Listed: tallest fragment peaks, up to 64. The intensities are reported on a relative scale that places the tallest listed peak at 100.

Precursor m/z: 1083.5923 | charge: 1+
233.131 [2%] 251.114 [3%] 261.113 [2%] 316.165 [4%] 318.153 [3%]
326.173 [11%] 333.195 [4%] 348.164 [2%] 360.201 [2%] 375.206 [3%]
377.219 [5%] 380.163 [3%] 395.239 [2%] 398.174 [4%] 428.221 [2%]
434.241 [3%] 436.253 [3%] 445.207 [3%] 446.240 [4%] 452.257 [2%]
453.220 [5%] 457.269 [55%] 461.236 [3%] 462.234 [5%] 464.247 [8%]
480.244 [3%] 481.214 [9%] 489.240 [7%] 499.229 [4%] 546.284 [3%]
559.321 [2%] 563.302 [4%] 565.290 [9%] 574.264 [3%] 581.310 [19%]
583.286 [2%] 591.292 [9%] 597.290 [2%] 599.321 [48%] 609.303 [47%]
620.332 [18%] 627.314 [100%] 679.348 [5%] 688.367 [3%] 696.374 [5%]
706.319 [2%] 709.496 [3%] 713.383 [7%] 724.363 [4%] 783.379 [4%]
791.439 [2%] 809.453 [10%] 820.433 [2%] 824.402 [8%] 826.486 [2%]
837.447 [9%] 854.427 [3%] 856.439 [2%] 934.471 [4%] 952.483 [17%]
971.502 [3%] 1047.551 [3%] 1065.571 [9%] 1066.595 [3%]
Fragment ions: 360.201 (y3 +LDL), 457.269 (y4 +P), 620.332 (y5 +Y), 854.427 (y7 +FS), 377.219 (b3 +KTF), 464.247 (b4 +S), 627.314 (b5 +Y), 724.363 (b6 +P), 837.447 (b7 +L), 952.483 (b8 +D), 446.240 (b4-H2O), 609.303 (b5-H2O), 820.433 (b7-NH3), 934.471 (b8-H2O), 436.253 (a4), 599.321 (a5), 696.374 (a6), 809.453 (a7), 1065.571 (precursor-H2O), 326.173 (PLD internal), 380.163 (FSY-H2O internal), 398.174 (FSY internal), 461.236 (SYPL internal), 489.240 (YPLD internal)
Ranked matches:
* KTFSYPLDL | 99%
Modified residues: none | Mass error: +18.7 ppm | Intensity explained: 70% | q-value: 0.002 | Source protein: Trafficking protein particle complex subunit 4 (TRAPPC4, Q9Y296) | Protein positions: 30-38 | Residues whose order the peaks leave open: K1-T2

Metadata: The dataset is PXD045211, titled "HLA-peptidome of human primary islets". Organism of origin: Homo sapiens. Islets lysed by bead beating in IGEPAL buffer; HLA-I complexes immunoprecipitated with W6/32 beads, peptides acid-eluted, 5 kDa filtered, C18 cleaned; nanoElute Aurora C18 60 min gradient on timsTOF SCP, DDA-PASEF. Conditions of this sample: material: pancreatic islets; clinical group: non-diabetic donor; treatment: none (untreated); extract: HLA class I-bound peptides (W6/32 immunoprecipitation). Data were acquired on peptides that had not been treated with a protease. The data come from timsTOF SCP.